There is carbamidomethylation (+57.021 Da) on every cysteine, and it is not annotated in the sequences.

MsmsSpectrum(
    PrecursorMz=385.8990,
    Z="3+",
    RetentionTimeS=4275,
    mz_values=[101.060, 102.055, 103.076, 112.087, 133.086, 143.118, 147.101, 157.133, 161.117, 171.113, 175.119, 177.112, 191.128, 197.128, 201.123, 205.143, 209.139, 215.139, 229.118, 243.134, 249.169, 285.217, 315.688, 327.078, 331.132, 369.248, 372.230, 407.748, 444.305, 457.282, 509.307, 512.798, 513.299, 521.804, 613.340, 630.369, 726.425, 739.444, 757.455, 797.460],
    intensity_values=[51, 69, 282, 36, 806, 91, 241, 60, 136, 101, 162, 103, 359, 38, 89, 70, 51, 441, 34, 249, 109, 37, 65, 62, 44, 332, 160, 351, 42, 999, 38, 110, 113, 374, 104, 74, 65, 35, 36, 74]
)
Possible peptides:
1) LQ(+0.98)VALGELRR (99%)
PTMs: deamidation on Q2
Elemental formula: C50H90N16O15
Calculated mass: 1154.6772 Da
Error: -1.7 ppm
Annotation:
102.055: imm E
112.087: imm R-NH3
143.118: internal VA-CO
171.113: internal VA
175.119: y1
201.123: internal Q(+0.98)V-CO
215.139: a2
229.118: internal Q(+0.98)V
243.134: b2
315.688: y5²⁺
372.230: y6²⁺
407.748: y7²⁺
444.305: y3
457.282: y8²⁺
512.798: y9-H2O²⁺
513.299: y9-H2O²⁺ M+1
521.804: y9²⁺
613.340: y5-NH3
630.369: y5
726.425: y6-NH3
797.460: y7-NH3

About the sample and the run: The biological source of the sample is Homo sapiens. Conditions of this sample: strain: Kit225; material: T-cells; silac mix: unstimulated (light), IL-2 5 min (medium), IL-15 5 min (heavy); method: triple SILAC, Q Exactive; extract: phosphotyrosine immunoprecipitation. Proteolysis was carried out with trypsin. Fragmentation used: HCD.